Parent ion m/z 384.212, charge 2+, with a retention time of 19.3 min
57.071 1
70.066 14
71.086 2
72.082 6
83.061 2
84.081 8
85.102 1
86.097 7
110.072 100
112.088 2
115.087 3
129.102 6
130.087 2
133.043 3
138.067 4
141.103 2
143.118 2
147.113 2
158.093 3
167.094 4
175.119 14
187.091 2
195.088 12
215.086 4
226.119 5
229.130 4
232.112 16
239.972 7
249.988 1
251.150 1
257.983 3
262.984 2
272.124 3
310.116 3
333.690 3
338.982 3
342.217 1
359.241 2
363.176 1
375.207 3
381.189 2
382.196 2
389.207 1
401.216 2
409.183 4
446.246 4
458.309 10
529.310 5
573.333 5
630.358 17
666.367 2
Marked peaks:
| m/z | ion |
|---|---|
| 72.082 | immonium V |
| 86.097 | immonium L/I |
| 110.072 | immonium H |
| 112.088 | immonium R-NH3 |
| 158.093 | y1-NH3 |
| 167.094 | a2 |
| 175.119 | y1 |
| 195.088 | b2 |
| 229.130 | y2-NH3 |
| 272.124 | internal GDV |
| 310.116 | b3 |
| 342.217 | y3-NH3 |
| 359.241 | y3 |
| 375.207 | parent-H2O^2 |
| 381.189 | a4 |
| 409.183 | b4 |
| 458.309 | y4 |
| 573.333 | y5 |
| 630.358 | y6 |
Best match: HGDVIAR - 0.99
Modified residues: none
Chemical formula: C32H54N12O10
Calculated monoisotopic mass: 766.4086 Da
Bonds covered: 5 of 6
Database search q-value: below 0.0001
Measured neutral mass: 766.409 Da
Order taken from the database: I5-A6

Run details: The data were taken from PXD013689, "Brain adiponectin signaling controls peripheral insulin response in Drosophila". The sample comes from Drosophila melanogaster. Sample conditions: material: whole larvae lysate; extract: anti-Myc immunoprecipitation. The digestion used trypsin. Spectrometer: Q Exactive.